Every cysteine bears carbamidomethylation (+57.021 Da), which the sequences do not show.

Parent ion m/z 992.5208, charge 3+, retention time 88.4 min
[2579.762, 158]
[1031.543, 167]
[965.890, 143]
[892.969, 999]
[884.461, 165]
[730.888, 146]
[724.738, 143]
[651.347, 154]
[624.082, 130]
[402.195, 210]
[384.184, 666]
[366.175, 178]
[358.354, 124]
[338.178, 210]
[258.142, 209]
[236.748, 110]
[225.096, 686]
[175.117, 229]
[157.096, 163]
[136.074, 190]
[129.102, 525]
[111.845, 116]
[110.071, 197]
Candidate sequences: {"(+43.01)-LTSGIEVTAYIPGEGHNLQEHSIVLVR": 0.40, "another sequence or form": 0.60}
Fragment matches: 110.07 Imm-H; 129.10 a1; 136.07 Imm-Y; 157.10 b1; 175.12 y1; 225.10 internal HS; 258.14 b2; 338.18 internal HSI; 384.18 b4-18; 402.20 b4; 892.97 y16^2

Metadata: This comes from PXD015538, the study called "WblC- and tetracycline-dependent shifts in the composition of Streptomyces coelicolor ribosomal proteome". Source organism: Streptomyces coelicolor A3(2). YEME cultures treated with 0.25 µg/ml tetracycline for 2 h; 70S ribosomes purified by sucrose gradient, urea denatured, reduced, alkylated, trypsin digested, C18 cleaned; nanoLC C18 100 min gradient, Q Exactive HCD, label-free quantification in MaxQuant. Digestion was done with trypsin. Run on Q Exactive, fragmented with HCD.